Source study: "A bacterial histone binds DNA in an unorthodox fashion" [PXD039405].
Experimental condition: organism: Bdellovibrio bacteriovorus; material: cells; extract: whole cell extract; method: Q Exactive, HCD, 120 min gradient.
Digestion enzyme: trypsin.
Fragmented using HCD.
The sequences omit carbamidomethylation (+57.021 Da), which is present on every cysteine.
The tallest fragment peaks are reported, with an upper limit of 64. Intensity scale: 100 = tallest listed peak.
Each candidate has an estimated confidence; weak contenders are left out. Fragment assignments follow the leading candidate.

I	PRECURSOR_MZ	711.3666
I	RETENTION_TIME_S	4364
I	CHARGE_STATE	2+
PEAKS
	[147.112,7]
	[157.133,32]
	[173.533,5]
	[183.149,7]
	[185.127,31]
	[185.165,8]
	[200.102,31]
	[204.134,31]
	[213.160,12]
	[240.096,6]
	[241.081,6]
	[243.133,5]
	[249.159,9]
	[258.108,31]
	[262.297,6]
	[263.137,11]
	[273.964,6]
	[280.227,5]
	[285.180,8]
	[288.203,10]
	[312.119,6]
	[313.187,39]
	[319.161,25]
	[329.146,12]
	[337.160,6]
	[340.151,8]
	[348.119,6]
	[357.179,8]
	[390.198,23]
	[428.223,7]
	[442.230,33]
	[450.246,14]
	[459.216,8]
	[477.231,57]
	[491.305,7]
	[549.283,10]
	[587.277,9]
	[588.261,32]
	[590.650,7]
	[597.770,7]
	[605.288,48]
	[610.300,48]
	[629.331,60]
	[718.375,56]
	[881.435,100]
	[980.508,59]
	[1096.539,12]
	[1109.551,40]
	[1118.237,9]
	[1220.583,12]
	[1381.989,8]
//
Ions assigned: 147.112 -> y1; 204.134 -> y2; 319.161 -> y3; 390.198 -> y4; 477.231 -> y5; 605.288 -> y6; 718.375 -> y7; 881.435 -> y8; 980.508 -> y9; 1109.551 -> y10; 185.127 -> b2; 313.187 -> b3; 442.230 -> b4; 459.216 -> y5-18; 587.277 -> y6-18; 588.261 -> y6-17; 1220.583 -> y11-17; 610.300 -> y11-18^2; 157.133 -> a2; 200.102 -> int AQ; 240.096 -> int QE-18; 258.108 -> int QE; 263.137 -> int VY; 329.146 -> int AQE
Proposed peptide: LAQEVYIQSADGK
Assignment confidence: 0.99
Elemental formula: C62H100N16O22
Mass error: -0.8 ppm
Matched intensity: 75%
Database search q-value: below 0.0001
Protein's organism: Bdellovibrio bacteriovorus
Precursor neutral mass: 1420.719 Da
Order taken from the database: L1-A2